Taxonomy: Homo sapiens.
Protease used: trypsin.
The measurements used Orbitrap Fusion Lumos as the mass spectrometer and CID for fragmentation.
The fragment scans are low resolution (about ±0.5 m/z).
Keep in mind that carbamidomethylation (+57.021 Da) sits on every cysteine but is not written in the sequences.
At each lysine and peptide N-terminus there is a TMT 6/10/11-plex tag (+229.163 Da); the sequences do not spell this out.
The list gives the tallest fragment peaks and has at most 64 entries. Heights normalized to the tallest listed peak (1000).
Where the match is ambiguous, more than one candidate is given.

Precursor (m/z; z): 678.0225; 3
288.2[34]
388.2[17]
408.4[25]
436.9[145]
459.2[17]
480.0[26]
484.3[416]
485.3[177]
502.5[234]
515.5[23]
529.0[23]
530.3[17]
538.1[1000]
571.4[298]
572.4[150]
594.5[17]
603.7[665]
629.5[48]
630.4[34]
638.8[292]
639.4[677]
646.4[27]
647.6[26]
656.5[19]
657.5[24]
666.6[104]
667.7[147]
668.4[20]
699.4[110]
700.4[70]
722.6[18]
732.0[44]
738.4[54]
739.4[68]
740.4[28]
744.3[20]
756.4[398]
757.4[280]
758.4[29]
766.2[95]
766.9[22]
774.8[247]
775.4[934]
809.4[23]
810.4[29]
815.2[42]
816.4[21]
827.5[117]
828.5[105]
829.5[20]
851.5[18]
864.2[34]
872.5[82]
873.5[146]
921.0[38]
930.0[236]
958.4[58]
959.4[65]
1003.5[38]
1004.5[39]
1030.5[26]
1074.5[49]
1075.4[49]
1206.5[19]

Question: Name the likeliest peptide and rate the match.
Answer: SAAAVDAGMAMAGQSPVLR
ID confidence: 99%

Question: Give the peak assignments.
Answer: b10++ at 538.1 | b11++ at 603.7 | y4+ at 484.3 | y7+ at 756.4 | y5+ at 571.4 | b12++ at 638.8 | b15++ at 774.8 | b9++ at 502.5 | y4+ 13C at 485.3 | y5+ 13C at 572.4 | b13++ at 667.7 | b8++ at 436.9 | y8+ at 827.5 | y6+ at 699.4 | b8+ at 872.5 | y7-NH3+ at 739.4 | y9+ at 958.4 | y7-H2O+ at 738.4 | b10+ at 1074.5 | b5+ at 629.5 | b9+ at 1003.5 | y2+ at 288.2 | y7-NH3+ 13C at 740.4 | y10++ at 515.5 | y8-H2O+ at 809.4 | b6+ at 744.3 | b4+ at 530.3 | b2+ at 388.2

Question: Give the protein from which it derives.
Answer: Polypyrimidine tract-binding protein 1 (PTBP1, P26599), residues 167 to 185.